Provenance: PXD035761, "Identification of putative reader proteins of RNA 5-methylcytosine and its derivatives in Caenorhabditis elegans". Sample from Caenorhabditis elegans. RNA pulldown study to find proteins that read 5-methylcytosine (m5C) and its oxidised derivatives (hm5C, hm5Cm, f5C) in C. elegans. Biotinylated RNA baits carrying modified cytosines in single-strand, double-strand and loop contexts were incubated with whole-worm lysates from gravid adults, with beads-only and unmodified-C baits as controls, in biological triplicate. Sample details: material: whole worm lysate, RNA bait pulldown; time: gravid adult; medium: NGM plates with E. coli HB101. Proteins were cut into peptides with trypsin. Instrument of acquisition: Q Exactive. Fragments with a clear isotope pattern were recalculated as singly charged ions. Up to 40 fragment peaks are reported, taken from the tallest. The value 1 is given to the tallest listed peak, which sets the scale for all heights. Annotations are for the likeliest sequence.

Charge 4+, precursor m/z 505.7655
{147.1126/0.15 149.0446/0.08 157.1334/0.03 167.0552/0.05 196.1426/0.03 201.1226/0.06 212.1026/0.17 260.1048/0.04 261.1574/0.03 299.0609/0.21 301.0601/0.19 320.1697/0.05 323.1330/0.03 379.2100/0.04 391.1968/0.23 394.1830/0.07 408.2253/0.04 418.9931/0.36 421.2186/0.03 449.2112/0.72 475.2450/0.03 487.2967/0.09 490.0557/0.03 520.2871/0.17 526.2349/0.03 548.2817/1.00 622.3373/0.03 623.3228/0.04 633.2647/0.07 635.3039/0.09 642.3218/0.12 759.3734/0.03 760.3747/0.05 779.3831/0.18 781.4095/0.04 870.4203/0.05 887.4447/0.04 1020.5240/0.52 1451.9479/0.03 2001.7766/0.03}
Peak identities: 147.1126 -> y1 +K, 261.1574 -> y2 +N, 408.2253 -> y3 +F, 642.3218 -> y5 +FS, 779.3831 -> y6 +H, 475.2450 -> y8²⁺ +GI, 1020.5240 -> y9 +A, 320.1697 -> b2 +RY, 449.2112 -> b3 +E, 548.2817 -> b4 +V, 759.3734 -> b6 +PN, 887.4447 -> b7 +Q, 391.1968 -> y3-NH3, 622.3373 -> y11-H2O²⁺, 870.4203 -> b7-NH3, 421.2186 -> a3, 520.2871 -> a4, 212.1026 -> int(PN), 379.2100 -> int(AGIH)
Rank 1: RYEVPNQIAGIHFSFNK (99%)
Calculated monoisotopic mass: 2019.0326 Da; Precursor mass error: +0.1 ppm; Matched intensity: 69%; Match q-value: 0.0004; Source protein: WD repeat-containing protein 89 (CELE_T18D3.1, Q22540); Species: Caenorhabditis elegans; Precursor neutral mass: 2019.033 Da; Order not shown by the fragments: R1-Y2, P5-N6, G10-I11, F13-S14